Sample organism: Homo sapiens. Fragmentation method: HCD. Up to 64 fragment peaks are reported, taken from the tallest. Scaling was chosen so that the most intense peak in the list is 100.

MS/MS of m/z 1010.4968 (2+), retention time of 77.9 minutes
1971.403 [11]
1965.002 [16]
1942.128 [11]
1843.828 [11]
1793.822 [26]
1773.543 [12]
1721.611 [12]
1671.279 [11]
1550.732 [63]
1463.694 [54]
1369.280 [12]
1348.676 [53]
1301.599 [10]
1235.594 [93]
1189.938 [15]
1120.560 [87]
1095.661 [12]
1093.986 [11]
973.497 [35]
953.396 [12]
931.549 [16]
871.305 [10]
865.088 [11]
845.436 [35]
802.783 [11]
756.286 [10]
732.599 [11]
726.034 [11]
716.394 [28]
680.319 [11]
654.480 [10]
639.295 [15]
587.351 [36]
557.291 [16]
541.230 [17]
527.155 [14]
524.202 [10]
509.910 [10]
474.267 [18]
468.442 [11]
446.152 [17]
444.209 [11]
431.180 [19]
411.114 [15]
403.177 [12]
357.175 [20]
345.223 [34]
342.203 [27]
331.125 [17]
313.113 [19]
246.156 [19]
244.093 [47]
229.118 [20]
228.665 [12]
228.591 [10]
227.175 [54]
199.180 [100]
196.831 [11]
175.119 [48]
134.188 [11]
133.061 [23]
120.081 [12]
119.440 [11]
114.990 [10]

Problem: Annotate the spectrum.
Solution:
| m/z | ion |
|---|---|
| 175.119 | y1 |
| 246.156 | y2 |
| 345.223 | y3 |
| 474.267 | y4 |
| 587.351 | y5 |
| 716.394 | y6 |
| 845.436 | y7 |
| 973.497 | y8 |
| 1120.560 | y9 |
| 1235.594 | y10 |
| 1348.676 | y11 |
| 1463.694 | y12 |
| 1550.732 | y13 |
| 1793.822 | y15 |
| 227.175 | b2 |
| 342.203 | b3 |
| 557.291 | b5 |
| 199.180 | a2 |
| 229.118 | int LD |
| 244.093 | int DQ |
| 313.113 | int DQS-H2O |
| 331.125 | int DQS |
| 357.175 | int LDQ |
| 431.180 | int SDLD |
| 444.209 | int LDQS |
| 446.152 | int DQSD |
| 120.081 | F immonium |

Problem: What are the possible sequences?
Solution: LLDQSDLDFQEELEVAR
Probability correct: 0.99
Also possible: -

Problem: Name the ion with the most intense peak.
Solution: m/z 199.180 is identified as a2, representing the first 2 residues (LL), charge 1+, minus CO.

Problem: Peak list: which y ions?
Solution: y1, y2, y3, y4, y5, y6, y7, y8, y9, y10, y11, y12, y13 and y15.

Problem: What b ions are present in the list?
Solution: b2, b3 and b5.

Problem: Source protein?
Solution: Ras GTPase-activating-like protein IQGAP2 (IQGAP2, Q13576), residues 790 to 806.